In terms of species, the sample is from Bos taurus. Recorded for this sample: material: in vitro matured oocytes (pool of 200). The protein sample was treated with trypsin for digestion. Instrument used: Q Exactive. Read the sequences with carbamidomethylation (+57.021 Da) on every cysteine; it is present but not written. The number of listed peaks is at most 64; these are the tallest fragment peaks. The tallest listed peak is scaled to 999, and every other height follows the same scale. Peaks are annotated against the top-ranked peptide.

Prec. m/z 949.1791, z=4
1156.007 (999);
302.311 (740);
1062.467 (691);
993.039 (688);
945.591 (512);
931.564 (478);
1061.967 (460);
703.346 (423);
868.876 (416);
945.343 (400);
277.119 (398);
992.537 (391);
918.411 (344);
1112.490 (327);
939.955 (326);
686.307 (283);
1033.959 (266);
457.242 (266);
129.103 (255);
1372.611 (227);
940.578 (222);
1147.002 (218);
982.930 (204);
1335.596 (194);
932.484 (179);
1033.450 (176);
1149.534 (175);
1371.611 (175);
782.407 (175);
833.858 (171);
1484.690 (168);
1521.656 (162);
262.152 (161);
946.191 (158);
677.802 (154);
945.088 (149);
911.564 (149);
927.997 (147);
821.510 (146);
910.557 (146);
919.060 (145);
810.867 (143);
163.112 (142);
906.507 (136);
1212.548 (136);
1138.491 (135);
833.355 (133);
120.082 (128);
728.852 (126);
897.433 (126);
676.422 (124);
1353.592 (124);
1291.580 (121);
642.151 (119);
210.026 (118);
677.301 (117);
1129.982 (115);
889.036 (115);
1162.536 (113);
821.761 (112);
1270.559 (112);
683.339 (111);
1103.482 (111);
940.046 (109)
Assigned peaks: y2 at 262.152 | b4 at 457.242 | b14-NH3 2+ at 677.301 | b14-NH3 2+ 13C at 677.802 | b6 at 683.339 | b7 at 782.407 | y14 2+ at 833.355 | y14 2+ 13C at 833.858 | y15 2+ at 868.876 | y16 2+ at 918.411 | y17 2+ at 982.930 | y18 2+ at 1033.450 | y18 2+ 13C at 1033.959 | y19 2+ at 1061.967 | y19 2+ 13C at 1062.467 | y20-H2O 2+ at 1103.482 | y20 2+ at 1112.490 | y21-H2O 2+ at 1147.002 | y21 2+ at 1156.007 | y10 at 1162.536 | y22 2+ at 1212.548 | y11 at 1291.580 | b14-NH3 at 1353.592 | b27-NH3 2+ at 1372.611
Match: AKQEPEVNGGSGDTISTGTEVAENMEEEAENKAESR
Est. probability: 0.90
Modified residues: none | Theoretical neutral mass: 3792.6868 Da | Mass error: +0.1 ppm | Explained intensity: 41% | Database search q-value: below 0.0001 | From protein: Nuclear autoantigenic sperm protein (NASP, Q2T9P4) | Protein positions: 724-759 | Neutral mass: 3792.687 Da | Residues the ladder does not order: A1-E4, P5-E6, N8-T14, E23-M25, E27-E34, S35-R36